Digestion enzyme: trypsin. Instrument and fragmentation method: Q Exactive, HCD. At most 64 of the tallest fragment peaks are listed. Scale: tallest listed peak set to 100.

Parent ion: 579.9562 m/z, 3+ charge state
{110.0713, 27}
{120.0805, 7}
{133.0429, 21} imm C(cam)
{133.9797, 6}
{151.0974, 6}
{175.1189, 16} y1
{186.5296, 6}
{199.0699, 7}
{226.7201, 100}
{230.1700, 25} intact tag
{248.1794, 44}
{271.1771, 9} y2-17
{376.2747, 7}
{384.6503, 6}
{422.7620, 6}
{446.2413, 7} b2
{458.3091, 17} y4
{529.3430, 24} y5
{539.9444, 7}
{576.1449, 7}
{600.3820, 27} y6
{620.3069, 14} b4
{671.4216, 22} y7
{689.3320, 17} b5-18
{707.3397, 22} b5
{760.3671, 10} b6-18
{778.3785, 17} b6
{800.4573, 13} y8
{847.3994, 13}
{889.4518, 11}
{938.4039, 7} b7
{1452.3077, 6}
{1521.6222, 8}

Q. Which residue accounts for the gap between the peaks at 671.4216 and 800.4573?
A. The step is 129.0357; glutamate (E) has residue mass 129.0426 and matches it.

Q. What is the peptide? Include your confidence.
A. (+229.16)-SESSSAC(+57.02)EAAAGLIR
Certainty: 99%

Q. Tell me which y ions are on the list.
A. y1, y4, y5, y6, y7 and y8.

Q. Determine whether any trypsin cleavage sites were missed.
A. Missed cleavages: none.

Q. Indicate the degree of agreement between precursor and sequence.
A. Using the theoretical m/z of 579.9595, one obtains an error of -5.7 ppm.